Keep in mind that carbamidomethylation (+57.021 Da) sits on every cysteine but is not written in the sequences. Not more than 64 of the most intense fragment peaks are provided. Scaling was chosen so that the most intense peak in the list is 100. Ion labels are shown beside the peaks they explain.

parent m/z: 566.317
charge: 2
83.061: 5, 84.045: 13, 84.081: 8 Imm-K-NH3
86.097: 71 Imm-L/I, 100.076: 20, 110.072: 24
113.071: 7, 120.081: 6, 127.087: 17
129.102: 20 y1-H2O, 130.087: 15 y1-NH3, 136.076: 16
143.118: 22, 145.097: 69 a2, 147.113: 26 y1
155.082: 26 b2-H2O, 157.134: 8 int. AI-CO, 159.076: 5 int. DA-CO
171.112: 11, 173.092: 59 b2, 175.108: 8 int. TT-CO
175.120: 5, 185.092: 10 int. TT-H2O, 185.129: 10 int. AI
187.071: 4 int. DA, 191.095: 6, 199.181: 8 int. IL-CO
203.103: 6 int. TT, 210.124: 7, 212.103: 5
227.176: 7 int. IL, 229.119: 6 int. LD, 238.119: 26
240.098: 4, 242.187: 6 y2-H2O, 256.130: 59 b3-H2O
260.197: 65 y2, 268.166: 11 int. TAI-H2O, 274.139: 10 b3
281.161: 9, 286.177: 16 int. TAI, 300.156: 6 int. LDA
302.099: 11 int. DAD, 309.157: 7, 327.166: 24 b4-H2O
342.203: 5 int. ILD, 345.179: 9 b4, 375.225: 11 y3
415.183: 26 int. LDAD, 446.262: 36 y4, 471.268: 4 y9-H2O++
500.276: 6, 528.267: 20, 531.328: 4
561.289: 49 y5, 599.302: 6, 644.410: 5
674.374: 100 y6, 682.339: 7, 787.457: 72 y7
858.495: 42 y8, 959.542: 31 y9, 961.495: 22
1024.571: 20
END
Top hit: ATTAILDADLK (prob. 99%)
PTMs: none
Theoretical neutral mass: 1130.6183 Da
Matched intensity: 76%
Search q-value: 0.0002
From protein: Phosphate-specific transport system accessory protein PhoU (SRIMR7_16395, A0ABY3Z0C0)
Protein positions: 30-40

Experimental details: This one is from Streptomyces rimosus subsp. rimosus. Sample details: material: cells. The peptides come from proteins digested with trypsin. The mass spectrometer was Q Exactive HF. Note that fragments of known charge are reported as if singly charged.